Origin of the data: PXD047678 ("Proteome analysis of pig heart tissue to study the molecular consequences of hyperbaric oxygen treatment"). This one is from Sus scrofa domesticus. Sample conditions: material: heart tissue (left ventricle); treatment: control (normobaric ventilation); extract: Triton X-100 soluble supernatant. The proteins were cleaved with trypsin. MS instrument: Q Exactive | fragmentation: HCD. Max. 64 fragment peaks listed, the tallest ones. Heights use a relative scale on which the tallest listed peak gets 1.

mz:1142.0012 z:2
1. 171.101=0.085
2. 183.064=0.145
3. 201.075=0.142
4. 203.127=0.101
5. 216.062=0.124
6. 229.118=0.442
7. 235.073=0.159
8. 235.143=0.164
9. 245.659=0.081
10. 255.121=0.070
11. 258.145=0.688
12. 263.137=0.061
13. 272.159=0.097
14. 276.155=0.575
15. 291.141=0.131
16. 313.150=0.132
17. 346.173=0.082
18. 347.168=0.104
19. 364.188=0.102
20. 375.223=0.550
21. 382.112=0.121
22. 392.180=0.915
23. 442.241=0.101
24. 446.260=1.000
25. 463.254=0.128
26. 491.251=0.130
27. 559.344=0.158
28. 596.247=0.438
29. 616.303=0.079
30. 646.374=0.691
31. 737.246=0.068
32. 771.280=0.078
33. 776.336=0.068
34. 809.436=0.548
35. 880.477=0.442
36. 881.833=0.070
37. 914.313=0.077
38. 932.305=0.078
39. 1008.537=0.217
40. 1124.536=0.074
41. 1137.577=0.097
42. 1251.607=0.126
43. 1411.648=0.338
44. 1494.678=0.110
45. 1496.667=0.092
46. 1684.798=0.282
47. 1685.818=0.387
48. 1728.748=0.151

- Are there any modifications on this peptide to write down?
  Yes (oxidation on M6, oxidation on M7 and carbamidomethylation on C8).

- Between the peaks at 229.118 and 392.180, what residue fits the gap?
  gap=163.062; residue=tyrosine (Y); residue mass=163.063

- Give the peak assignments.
  - y2, 276.155
- y3, 375.223
- y4, 446.260
- y5, 559.344
- y6, 646.374
- y7, 809.436
- y8, 880.477
- y9, 1008.537
- y10, 1137.577
- y11, 1251.607
- y12, 1411.648
- b2, 229.118
- b3, 392.180
- b4, 491.251
- y2-H2O, 258.145
- y13-CH4SO, 1494.678
- y15-CH4SO, 1728.748
- a3, 364.188
- a4, 463.254
- int(SM[+15.9949]), 235.073
- int(YV-CO), 235.143
- int(YV), 263.137
- int(SLA), 272.159
- int(SM[+15.9949]M[+15.9949]), 382.112

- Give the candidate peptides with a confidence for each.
  LDYVSM[+15.9949]M[+15.9949]C[+57.0215]NEQAYSLAVEK - secure, 99%

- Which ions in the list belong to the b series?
  b2, b3 and b4.

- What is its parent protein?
  NADH dehydrogenase [ubiquinone] iron-sulfur protein 2, mitochondrial (A0A480XQH6), residues 194 to 212 (shared; other genes: 7).

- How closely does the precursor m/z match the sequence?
  The calculated m/z comes out at 1142.0025, for an error of -1.2 ppm.